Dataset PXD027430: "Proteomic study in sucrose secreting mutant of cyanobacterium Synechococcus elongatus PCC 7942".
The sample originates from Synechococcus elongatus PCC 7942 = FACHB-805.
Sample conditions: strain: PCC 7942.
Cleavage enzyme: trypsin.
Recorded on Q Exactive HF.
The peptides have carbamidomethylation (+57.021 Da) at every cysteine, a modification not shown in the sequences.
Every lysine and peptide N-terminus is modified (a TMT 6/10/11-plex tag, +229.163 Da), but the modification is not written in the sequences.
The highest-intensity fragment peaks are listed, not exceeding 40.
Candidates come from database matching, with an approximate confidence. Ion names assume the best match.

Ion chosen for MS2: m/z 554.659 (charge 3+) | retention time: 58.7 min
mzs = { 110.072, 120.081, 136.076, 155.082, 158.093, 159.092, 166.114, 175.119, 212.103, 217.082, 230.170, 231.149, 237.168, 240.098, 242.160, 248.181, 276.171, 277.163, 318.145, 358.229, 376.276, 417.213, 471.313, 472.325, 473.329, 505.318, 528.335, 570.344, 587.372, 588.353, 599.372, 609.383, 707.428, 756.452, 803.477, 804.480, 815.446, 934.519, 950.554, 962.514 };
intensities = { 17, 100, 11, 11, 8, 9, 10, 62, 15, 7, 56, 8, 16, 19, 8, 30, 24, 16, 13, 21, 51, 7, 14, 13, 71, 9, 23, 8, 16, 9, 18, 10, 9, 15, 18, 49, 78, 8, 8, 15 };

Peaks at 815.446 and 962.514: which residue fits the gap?
The distance between the peaks is 147.068, which fits the residue mass of phenylalanine (F), 147.068.

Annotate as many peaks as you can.
376.28 -> y_1+ +K | 473.33 -> y_2+ +P | 237.17 -> y_2++ | 587.37 -> y_3+ +N | 358.23 -> b_1+ +Q | 471.31 -> b_2+ +L | 528.34 -> b_3+ +G | 599.37 -> b_4+ +A | 815.45 -> b_6+ +TD | 962.51 -> b_7+ +F | 570.34 -> y_3-NH3+ | 934.52 -> a_7+ | 212.10 -> int NP | 217.08 -> int TD | 120.08 -> F immonium | 230.17 -> whole tag

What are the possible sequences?
QLGATDFINPK
Estimated probability: 99%
Runners-up: none in contention

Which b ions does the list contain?
b1, b2, b3, b4, b6 and b7.

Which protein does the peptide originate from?
S-(hydroxymethyl)glutathione dehydrogenase (Synpcc7942_0459, Q31R28), residues 229 to 239 (other genes whose proteins hold it: 1).

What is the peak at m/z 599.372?
At m/z 599.372: b_4+, corresponding to the first 4 residues (QLGA), charge 1+.

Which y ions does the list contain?
y1, y2 and y3.